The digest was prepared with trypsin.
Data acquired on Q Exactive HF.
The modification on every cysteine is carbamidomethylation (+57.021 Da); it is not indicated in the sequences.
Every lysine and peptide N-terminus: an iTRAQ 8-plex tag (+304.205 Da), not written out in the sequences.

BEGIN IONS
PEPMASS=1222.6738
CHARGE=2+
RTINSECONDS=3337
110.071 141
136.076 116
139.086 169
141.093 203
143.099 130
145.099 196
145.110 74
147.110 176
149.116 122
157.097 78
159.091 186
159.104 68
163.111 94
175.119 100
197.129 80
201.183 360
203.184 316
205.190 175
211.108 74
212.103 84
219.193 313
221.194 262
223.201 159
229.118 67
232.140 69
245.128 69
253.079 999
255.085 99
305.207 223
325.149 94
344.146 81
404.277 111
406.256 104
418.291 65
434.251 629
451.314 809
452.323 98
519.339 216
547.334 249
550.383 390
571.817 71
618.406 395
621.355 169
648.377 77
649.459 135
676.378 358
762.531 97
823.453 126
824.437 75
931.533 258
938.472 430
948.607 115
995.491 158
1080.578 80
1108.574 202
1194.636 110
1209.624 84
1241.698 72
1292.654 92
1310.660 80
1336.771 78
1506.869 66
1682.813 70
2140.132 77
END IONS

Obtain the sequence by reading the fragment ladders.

The precursor appears at m/z 1222.6738 with charge 2+; its neutral mass is 2443.333 Da.

y series, C-terminal end first, starting from the mass of water plus a proton (19.018):
y1 451.314: +432.296 = K(+304.21)
y2 550.383: +99.069 = V
y3 649.459: +99.076 = V
y4 762.531: +113.072 = L/I
y? 948.607: +186.076 = a gap consistent with W, or A + D, or E + G
y? 1336.771: +388.164 = a gap, not read here
y? 1506.869: +170.098 = a gap consistent with A + V, or G + L/I
Between the last y ion and the whole peptide (MH+): 937.47 = a gap, not read here

b ladder, read from the N-terminal end, beginning with a proton (1.007):
b1 434.251: +433.244 = E with the terminal +304.21
b2 547.334: +113.083 = L/I
b3 676.378: +129.044 = E
b4 823.453: +147.075 = F
b5 938.472: +115.019 = D
b6 995.491: +57.019 = G
b7 1108.574: +113.083 = L/I
b8 1209.624: +101.050 = T
b9 1310.660: +101.036 = T
b? 1682.813: +372.153 = possibly W + W

Joining the ladders at b 1310.660 and y 948.607: 186.08 = W

Combined: ELEFDGLTTW[gap 186.076]LVVK. These steps give only the mass of each gap. I and L are not distinguished.

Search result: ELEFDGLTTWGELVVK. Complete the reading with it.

186.076 = GE (calculated 186.064)
Calculated mass 2443.346 Da; observed 2443.333 Da.

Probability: 99%
Identified fragments: 159.09 imm. W | 406.26 a1 | 434.25 b1 | 451.31 y1 | 519.34 a2 | 547.33 b2 | 550.38 y2 | 648.38 a3 | 649.46 y3 | 676.38 b3 | 762.53 y4 | 823.45 b4 | 938.47 b5 | 948.61 y6 | 995.49 b6 | 1080.58 a7 | 1108.57 b7 | 1209.62 b8 | 1292.65 b9-18 | 1310.66 b9 | 1336.77 y9 | 1506.87 y11 | 1682.81 b12